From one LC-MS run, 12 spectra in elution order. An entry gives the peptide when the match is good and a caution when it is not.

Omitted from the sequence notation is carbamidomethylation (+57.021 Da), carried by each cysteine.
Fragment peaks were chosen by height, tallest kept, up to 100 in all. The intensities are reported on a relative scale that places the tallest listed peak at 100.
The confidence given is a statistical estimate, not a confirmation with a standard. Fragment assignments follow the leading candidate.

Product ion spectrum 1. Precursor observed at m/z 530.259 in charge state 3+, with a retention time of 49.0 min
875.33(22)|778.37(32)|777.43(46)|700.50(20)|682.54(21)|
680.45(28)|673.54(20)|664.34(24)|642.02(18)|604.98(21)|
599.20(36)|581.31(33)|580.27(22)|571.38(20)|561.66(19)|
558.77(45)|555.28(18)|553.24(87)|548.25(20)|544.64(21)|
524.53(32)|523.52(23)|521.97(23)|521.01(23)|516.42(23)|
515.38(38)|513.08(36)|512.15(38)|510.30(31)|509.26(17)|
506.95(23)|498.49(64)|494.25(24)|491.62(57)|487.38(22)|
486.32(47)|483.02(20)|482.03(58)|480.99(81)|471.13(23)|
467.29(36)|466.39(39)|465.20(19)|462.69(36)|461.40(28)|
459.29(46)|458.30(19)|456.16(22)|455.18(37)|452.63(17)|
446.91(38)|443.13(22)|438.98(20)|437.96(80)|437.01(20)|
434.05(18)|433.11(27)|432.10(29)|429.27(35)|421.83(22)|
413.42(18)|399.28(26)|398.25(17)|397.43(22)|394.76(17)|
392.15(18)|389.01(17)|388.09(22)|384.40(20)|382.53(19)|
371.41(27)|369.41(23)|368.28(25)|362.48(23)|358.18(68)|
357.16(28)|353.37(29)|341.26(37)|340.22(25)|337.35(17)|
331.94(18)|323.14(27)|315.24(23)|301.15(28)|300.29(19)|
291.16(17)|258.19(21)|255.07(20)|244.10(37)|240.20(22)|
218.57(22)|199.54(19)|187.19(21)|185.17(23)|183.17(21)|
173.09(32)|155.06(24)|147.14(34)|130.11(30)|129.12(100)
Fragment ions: 129.12 [y1-H2O], 147.14 [y1], 255.07 [b3-H2O], 358.18 [y3], 515.38 [y9++], 524.53 [p-H2O+++], 558.77 [y10++], 680.45 [y6-H3PO4], 875.33 [y7]
Rank 1: QGSISSGPPPRS[+79.9663]PNK, 98%

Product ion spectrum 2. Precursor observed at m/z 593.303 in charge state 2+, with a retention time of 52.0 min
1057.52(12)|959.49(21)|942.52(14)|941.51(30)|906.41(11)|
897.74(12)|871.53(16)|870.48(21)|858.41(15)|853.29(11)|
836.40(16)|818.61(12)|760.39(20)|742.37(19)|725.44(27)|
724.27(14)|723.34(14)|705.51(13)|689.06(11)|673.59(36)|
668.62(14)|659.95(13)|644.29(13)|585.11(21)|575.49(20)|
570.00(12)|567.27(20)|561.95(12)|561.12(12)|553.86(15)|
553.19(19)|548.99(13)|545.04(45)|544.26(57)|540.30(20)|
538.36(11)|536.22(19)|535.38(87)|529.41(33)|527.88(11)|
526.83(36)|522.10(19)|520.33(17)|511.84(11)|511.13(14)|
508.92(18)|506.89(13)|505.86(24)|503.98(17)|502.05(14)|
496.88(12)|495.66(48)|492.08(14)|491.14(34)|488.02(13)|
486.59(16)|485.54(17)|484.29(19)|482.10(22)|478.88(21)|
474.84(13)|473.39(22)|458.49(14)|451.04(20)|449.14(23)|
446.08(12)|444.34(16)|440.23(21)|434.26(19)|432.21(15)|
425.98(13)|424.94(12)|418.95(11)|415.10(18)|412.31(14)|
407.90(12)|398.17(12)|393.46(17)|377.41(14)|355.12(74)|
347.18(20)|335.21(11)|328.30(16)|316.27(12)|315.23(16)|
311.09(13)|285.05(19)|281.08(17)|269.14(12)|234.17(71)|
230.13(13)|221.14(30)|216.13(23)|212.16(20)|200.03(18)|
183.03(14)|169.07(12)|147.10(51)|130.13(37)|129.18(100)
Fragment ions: 129.18 [y1-H2O], 147.10 [y1], 183.03 [b2-NH3], 200.03 [b2], 234.17 [y2], 311.09 [b3-NH3], 328.30 [b3], 347.18 [y3], 398.17 [b4-NH3], 415.10 [b4], 434.26 [y4], 484.29 [b5-H3PO4], 491.14 [y5], 492.08 [y5 isotope], 529.41 [y10++], 544.26 [p-H3PO4++], 760.39 [y8-H3PO4], 858.41 [y8], 941.51 [b10-H3PO4], 942.52 [b10-H3PO4 isotope], 959.49 [y10-H3PO4], 1057.52 [y10]
Rank 1: KAQSS[+79.9663]LGSISK, 65%; or KAQSSLGS[+79.9663]ISK, 30%

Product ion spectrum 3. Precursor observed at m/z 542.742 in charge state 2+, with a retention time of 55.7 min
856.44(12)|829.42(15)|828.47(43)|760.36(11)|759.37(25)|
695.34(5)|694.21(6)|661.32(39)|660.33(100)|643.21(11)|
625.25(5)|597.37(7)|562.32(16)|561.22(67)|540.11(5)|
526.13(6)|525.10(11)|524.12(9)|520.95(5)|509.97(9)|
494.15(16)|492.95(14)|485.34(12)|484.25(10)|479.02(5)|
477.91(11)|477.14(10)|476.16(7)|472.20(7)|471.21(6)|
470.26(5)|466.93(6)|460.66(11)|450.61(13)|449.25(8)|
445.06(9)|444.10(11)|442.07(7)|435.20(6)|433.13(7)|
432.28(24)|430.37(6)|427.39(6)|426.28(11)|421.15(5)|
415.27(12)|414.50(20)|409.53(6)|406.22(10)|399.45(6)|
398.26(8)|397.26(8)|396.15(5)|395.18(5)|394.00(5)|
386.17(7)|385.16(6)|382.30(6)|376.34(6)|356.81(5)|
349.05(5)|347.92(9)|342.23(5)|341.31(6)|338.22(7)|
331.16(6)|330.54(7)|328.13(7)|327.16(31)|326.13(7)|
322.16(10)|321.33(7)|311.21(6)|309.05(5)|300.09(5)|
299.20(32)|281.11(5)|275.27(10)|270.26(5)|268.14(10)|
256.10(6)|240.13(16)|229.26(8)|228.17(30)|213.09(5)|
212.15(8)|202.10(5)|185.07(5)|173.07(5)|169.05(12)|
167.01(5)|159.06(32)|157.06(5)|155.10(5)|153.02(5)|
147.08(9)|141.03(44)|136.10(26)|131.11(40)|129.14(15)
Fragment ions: 131.11 [a2], 141.03 [b2-H2O], 159.06 [b2], 228.17 [b3-H3PO4], 326.13 [b3], 327.16 [b4-H3PO4], 426.28 [b5-H3PO4], 432.28 [y3], 433.13 [y3 isotope], 524.12 [b5], 561.22 [y4], 562.32 [y4 isotope], 625.25 [a6], 660.33 [y5], 661.32 [y5 isotope], 759.37 [y6], 760.36 [y6 isotope], 828.47 [y7-H3PO4], 829.42 [y7-H3PO4 isotope]
Rank 1: SAS[+79.9663]VVERQE, 95%

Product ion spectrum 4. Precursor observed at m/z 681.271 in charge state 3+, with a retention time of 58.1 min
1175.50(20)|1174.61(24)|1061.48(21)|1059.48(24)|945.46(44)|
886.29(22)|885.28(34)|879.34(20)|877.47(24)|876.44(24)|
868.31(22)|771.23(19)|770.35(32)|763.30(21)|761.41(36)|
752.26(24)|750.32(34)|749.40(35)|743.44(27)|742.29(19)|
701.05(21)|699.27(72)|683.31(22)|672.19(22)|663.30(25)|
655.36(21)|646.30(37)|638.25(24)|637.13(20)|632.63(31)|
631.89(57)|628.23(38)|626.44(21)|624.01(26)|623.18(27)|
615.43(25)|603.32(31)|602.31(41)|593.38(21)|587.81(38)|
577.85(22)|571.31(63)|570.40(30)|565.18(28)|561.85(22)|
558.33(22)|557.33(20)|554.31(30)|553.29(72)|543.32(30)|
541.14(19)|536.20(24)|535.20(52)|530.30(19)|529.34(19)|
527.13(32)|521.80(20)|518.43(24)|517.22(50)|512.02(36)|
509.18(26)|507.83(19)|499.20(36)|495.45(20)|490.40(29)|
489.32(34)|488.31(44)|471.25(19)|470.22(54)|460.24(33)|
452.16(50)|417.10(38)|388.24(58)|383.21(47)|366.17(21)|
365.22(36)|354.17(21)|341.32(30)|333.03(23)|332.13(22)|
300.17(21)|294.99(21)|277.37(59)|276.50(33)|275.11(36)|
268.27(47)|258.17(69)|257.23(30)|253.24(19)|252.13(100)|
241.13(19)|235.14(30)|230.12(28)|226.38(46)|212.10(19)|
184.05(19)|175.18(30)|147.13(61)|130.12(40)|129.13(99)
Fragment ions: 129.13 [y1-H2O], 147.13 [y1], 252.13 [b2], 257.23 [y2-H2O], 275.11 [y2], 383.21 [b3], 388.24 [y3], 452.16 [b4-H2O], 470.22 [b4], 471.25 [b4 isotope], 517.22 [y4], 530.30 [y9-H3PO4++], 571.31 [b5], 646.30 [y5], 672.19 [y11++], 699.27 [b6], 761.41 [y6], 763.30 [b13++], 770.35 [b7], 771.23 [b7 isotope], 876.44 [y7], 885.28 [b8], 886.29 [b8 isotope], 1059.48 [y9-H3PO4]
Rank 1: HNMSTQADNS[+79.9663]DDEELQK, 99%

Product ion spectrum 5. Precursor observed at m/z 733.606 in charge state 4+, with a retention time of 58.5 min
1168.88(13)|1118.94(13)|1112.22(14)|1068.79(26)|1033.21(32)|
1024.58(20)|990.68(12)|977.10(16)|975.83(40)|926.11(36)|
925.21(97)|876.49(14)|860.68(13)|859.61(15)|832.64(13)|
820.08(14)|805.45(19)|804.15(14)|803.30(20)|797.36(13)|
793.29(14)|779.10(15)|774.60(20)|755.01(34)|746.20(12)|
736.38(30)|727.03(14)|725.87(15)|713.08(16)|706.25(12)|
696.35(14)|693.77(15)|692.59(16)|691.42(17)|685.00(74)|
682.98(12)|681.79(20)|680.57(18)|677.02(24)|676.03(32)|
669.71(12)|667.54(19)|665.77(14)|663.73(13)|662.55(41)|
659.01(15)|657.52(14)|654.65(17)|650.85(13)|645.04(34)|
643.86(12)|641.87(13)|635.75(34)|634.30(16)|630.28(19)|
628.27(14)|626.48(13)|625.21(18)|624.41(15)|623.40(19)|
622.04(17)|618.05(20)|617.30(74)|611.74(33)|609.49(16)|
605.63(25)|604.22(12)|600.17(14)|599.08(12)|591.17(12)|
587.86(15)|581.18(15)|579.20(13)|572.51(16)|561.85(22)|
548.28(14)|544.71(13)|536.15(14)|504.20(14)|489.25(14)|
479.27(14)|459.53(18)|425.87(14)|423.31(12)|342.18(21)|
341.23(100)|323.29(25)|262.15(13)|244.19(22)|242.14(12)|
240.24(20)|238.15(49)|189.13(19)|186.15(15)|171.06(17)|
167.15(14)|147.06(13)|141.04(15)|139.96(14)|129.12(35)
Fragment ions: 129.12 [y1-H2O], 147.06 [y1], 171.06 [b2-H2O or y3++], 189.13 [b2], 244.19 [y2], 341.23 [y3], 617.30 [y16+++], 676.03 [y11++], 755.01 [y13++], 876.49 [y15++], 925.21 [y16++], 975.83 [y17++], 1033.21 [y18++], 1068.79 [y19++]
Rank 1: STSPAANS[+79.9663]ADTPNETGKRPLEEEKPPK, 50%; or STS[+79.9663]PAANSADTPNETGKRPLEEEKPPK, 35%; or STSPAANSADT[+79.9663]PNETGKRPLEEEKPPK, 5%

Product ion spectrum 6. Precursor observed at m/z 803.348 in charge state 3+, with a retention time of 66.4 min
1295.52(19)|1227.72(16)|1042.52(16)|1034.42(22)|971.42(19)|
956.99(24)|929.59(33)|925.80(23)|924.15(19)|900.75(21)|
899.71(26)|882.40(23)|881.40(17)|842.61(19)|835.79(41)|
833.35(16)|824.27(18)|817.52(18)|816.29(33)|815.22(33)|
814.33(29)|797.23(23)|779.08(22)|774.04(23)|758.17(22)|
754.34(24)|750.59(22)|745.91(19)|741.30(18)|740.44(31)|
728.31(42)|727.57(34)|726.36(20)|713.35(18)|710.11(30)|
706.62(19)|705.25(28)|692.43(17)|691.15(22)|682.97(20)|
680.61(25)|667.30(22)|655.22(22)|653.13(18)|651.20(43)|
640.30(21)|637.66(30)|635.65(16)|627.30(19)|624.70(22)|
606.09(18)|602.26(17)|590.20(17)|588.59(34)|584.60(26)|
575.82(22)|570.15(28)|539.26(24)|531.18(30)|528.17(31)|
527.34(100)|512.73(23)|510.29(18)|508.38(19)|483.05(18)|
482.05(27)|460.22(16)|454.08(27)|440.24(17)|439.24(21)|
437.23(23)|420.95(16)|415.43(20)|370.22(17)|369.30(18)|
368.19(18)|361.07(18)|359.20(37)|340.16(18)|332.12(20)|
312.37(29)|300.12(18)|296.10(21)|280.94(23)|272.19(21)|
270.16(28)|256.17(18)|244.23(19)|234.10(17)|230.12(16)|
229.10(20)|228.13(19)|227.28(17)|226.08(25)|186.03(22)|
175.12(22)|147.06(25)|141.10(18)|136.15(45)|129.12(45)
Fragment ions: 175.12 [y1 or a2], 272.19 [y2], 332.12 [b3], 359.20 [y3], 510.29 [y5-NH3], 527.34 [y5], 528.17 [y5 isotope], 627.30 [b6], 640.30 [y6], 727.57 [y7], 728.31 [b7], 814.33 [y8], 815.22 [b8], 835.79 [b17-H3PO4++], 842.61 [y17-H3PO4++], 971.42 [b10-H3PO4], 1042.52 [y10], 1295.52 [b12]
Rank 1: SDESAHTSSS[+79.9663]PEANNSSLPASPR, 75%; or SDESAHTSS[+79.9663]SPEANNSSLPASPR, 20%

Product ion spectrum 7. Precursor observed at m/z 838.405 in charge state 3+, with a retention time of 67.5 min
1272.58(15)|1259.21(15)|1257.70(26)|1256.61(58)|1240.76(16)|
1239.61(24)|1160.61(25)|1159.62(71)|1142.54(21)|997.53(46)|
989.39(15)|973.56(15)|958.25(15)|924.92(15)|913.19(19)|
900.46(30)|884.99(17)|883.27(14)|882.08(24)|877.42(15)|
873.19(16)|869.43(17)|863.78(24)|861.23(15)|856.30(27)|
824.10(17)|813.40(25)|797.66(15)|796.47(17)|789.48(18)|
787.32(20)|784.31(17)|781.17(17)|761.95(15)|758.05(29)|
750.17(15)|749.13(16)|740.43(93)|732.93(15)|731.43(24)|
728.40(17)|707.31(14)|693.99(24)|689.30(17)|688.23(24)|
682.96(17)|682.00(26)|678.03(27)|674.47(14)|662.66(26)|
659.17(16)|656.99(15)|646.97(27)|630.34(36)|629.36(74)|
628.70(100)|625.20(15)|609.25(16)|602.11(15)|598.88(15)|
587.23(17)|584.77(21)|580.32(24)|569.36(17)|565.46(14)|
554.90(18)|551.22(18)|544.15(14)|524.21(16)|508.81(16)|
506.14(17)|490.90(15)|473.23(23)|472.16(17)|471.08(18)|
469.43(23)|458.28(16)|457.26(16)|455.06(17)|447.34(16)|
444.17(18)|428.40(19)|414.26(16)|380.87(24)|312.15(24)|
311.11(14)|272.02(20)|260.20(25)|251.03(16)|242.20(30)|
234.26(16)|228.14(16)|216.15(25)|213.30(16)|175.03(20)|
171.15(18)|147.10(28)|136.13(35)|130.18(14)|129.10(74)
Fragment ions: 129.10 [y1-H2O], 147.10 [y1], 242.20 [b2], 260.20 [y2], 380.87 [y7++], 628.70 [y12++ or b13-H3PO4++], 678.03 [b13++], 877.42 [b17++], 900.46 [b9-H3PO4], 1142.54 [y11-NH3], 1159.62 [y11], 1160.61 [y11 isotope], 1239.61 [b12-H2O or y12-NH3], 1256.61 [y12], 1257.70 [y12 isotope]
Rank 1: IKS[+79.9663]STSVQSSATPPSNTSSNPDIK, 25%; or IKSSTS[+79.9663]VQSSATPPSNTSSNPDIK, 20%; or IKSS[+79.9663]TSVQSSATPPSNTSSNPDIK, 20%; or IKSST[+79.9663]SVQSSATPPSNTSSNPDIK, 10%

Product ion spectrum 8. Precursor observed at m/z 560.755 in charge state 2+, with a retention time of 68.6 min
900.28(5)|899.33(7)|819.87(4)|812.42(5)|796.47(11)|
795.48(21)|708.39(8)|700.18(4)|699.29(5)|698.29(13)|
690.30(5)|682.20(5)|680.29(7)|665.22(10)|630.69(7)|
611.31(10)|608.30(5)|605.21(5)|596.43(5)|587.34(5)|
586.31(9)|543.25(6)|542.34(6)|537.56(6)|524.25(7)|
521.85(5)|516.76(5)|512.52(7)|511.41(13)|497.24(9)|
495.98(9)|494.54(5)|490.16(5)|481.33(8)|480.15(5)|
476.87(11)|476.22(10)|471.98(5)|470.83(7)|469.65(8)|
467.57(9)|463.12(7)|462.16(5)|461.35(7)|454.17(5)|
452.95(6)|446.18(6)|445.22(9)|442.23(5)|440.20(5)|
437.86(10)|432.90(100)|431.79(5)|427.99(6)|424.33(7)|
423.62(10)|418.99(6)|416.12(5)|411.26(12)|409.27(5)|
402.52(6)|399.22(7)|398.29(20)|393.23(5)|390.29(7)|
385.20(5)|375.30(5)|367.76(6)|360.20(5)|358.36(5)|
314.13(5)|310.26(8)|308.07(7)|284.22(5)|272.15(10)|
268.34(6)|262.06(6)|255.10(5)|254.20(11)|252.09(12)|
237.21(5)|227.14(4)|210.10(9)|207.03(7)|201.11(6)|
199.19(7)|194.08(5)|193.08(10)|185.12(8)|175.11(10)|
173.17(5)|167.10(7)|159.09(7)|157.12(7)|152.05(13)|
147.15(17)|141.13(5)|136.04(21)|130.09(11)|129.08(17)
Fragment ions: 129.08 [y1-H2O], 136.04 [Y immonium], 141.13 [b2-H2O], 147.15 [y1], 159.09 [b2], 308.07 [b3-H2O], 310.26 [y2], 393.23 [y3-H2O], 398.29 [y7++], 411.26 [y3], 432.90 [y8-H3PO4++], 524.25 [y4], 611.31 [y5], 698.29 [y6], 699.29 [y6 isotope], 795.48 [y7], 796.47 [y7 isotope]
Rank 1: ASS[+79.9663]PSSLTYK, 95%; or AS[+79.9663]SPSSLTYK, 5%

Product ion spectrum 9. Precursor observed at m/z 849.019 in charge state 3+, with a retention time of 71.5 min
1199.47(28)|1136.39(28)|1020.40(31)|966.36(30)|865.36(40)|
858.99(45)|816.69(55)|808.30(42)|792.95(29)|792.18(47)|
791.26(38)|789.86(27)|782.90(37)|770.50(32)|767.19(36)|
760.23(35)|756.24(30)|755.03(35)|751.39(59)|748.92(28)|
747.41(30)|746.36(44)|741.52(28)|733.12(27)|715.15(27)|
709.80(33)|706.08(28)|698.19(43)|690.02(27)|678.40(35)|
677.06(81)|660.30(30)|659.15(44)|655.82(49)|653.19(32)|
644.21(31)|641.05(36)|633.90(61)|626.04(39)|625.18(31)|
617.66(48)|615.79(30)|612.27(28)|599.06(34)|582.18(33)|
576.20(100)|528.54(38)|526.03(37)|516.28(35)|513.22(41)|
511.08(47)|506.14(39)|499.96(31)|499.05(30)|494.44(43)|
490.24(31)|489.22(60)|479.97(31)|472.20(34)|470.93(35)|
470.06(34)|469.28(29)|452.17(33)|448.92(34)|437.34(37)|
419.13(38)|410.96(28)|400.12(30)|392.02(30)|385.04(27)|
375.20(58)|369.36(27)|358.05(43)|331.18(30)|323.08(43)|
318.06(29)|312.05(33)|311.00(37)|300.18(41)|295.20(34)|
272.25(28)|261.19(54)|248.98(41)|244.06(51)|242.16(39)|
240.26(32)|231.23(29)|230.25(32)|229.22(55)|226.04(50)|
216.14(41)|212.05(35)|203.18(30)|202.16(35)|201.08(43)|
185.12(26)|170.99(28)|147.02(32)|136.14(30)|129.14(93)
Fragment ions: 147.02 [y1], 261.19 [y2], 272.25 [a3], 300.18 [b3], 375.20 [y3], 400.12 [a4], 489.22 [y4], 576.20 [y5], 626.04 [y11++], 706.08 [b13++], 791.26 [y7], 1020.40 [y9]
Rank 1: ADIQSSTFTNDDDDDNNTSNNNK, 90%

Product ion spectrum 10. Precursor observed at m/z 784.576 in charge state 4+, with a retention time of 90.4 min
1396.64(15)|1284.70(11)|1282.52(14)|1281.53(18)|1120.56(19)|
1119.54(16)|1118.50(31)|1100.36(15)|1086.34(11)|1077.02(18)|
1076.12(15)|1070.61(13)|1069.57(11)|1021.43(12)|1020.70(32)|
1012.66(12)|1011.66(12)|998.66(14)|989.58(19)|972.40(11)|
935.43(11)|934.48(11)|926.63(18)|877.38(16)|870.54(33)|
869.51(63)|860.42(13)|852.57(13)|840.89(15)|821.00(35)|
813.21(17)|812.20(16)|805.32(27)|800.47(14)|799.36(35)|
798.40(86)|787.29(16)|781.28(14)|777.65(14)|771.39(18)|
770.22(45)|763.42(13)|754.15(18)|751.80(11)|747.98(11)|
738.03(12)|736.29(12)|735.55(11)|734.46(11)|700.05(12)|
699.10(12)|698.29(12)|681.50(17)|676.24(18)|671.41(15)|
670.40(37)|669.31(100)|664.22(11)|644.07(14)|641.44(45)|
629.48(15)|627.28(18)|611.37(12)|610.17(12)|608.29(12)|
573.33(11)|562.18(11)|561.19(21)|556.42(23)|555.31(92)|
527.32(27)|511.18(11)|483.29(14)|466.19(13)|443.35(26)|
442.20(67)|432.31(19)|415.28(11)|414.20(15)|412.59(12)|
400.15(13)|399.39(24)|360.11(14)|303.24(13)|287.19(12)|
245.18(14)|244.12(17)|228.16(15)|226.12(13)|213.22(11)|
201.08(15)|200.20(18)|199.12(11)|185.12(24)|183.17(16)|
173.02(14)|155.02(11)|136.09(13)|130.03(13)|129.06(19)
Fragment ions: 129.06 [a1 or y1-H2O], 136.09 [Y immonium], 244.12 [a2], 303.24 [y2], 414.20 [y3-H2O or a4], 432.31 [y3], 442.20 [b4], 443.35 [b4 isotope], 527.32 [a5], 555.31 [b5], 556.42 [b5 isotope], 561.19 [y4], 641.44 [y10-H3PO4++ or a6], 669.31 [b6], 670.40 [b6 isotope], 676.24 [y5], 747.98 [b14-H2O++ or y11++], 787.29 [y6-H2O], 798.40 [b7], 799.36 [b7 isotope], 805.32 [y6], 821.00 [y13-H3PO4++ or b15++], 869.51 [b8], 870.54 [b8 isotope], 934.48 [y15-H3PO4++], 1020.70 [y17-H3PO4++], 1069.57 [y17++], 1118.50 [y9-H3PO4], 1119.54 [y9-H3PO4 isotope], 1120.56 [y19-H3PO4++], 1281.53 [y10-H3PO4], 1282.52 [y10-H3PO4 isotope]
Rank 1: RDGLLNEAEGDNIDEDYES[+79.9663]DEDEERK, 99%

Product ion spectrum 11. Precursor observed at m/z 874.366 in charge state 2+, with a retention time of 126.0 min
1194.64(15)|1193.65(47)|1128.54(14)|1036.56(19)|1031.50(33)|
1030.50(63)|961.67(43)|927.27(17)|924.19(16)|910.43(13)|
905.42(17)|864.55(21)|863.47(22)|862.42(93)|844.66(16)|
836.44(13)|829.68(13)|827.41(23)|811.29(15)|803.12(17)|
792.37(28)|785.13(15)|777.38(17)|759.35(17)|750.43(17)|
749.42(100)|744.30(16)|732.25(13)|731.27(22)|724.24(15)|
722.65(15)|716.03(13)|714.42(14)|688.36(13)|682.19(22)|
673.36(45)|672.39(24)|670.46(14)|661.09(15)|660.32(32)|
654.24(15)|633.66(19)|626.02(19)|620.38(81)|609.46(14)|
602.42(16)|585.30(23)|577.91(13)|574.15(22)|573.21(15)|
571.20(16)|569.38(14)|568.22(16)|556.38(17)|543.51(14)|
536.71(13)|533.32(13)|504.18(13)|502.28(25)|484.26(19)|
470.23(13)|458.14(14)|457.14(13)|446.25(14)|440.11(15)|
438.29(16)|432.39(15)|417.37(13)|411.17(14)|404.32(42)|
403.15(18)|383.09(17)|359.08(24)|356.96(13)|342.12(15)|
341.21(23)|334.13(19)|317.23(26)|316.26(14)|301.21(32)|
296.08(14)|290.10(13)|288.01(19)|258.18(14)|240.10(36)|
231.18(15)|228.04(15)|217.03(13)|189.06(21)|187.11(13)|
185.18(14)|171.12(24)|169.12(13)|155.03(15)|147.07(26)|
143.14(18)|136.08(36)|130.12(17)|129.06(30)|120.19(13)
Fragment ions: 129.06 [y1-H2O], 136.08 [Y immonium], 147.07 [y1], 171.12 [b2-H2O], 189.06 [b2], 258.18 [b3-H2O], 317.23 [y3], 359.08 [b4-H3PO4], 404.32 [y4], 457.14 [b4], 533.32 [y5], 620.38 [y6 or b5], 749.42 [y7], 750.43 [y7 isotope], 862.42 [y8], 863.47 [y8 isotope], 961.67 [y9], 1030.50 [b9-H3PO4 or y10-H3PO4], 1128.54 [y10 or b9], 1193.65 [y11-H3PO4], 1194.64 [y11-H3PO4 isotope]
Rank 1: STST[+79.9663]YS[+79.9663]VIESESGLK, 40%; or STS[+79.9663]TYS[+79.9663]VIESESGLK, 25%; or ST[+79.9663]STYS[+79.9663]VIESESGLK, 10%; or S[+79.9663]TSTYS[+79.9663]VIESESGLK, 10%

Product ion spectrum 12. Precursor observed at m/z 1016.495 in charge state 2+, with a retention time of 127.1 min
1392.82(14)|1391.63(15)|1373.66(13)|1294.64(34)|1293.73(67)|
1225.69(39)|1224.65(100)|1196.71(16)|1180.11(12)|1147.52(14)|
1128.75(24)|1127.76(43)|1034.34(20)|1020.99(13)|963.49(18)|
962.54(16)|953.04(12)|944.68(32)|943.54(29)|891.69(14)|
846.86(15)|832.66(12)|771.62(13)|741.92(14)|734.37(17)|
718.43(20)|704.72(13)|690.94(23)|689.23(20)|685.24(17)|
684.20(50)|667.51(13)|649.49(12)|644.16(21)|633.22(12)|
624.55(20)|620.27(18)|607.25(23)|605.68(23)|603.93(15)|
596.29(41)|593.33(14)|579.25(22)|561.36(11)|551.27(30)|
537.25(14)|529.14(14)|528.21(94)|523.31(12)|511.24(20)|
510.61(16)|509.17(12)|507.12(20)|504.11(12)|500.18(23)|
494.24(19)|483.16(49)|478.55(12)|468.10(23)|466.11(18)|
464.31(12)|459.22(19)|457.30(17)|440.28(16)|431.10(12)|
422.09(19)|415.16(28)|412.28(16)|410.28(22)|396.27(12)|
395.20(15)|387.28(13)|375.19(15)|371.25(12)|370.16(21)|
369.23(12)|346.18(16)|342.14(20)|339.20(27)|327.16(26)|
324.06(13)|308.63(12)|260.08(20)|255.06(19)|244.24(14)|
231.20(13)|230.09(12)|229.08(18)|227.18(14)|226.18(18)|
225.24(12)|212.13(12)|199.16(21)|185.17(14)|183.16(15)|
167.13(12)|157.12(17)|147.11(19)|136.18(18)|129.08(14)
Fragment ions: 147.11 [y1], 260.08 [y2], 375.19 [y3], 387.28 [a4], 415.16 [b4], 500.18 [a5], 511.24 [b5-NH3], 528.21 [b5], 529.14 [b5 isotope], 718.43 [y6], 943.54 [y8], 1127.76 [y10], 1128.75 [y10 isotope], 1196.71 [y11-H3PO4], 1293.73 [y12-H3PO4], 1294.64 [y11], 1373.66 [y12-H2O], 1391.63 [y12], 1392.82 [y12 isotope]
Rank 1: ADNNLLPS[+79.9663]PSPQLTEDIK, 85%; or ADNNLLPSPS[+79.9663]PQLTEDIK, 15%

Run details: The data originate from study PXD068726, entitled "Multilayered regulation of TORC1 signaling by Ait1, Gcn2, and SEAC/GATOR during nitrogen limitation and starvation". Species of origin: Saccharomyces cerevisiae. Proteins reduced/alkylated (TCEP, iodoacetamide), digested with LysC then trypsin, C18 desalted, phosphopeptides enriched with Ti(IV)-IMAC (flow-through kept for total protein); label-free LC-MS/MS on Orbitrap Fusion Lumos. Digestion of the proteins employed trypsin. What were the spectra measured on? Orbitrap Fusion Lumos. Expect fragment mass errors of up to 0.5 m/z.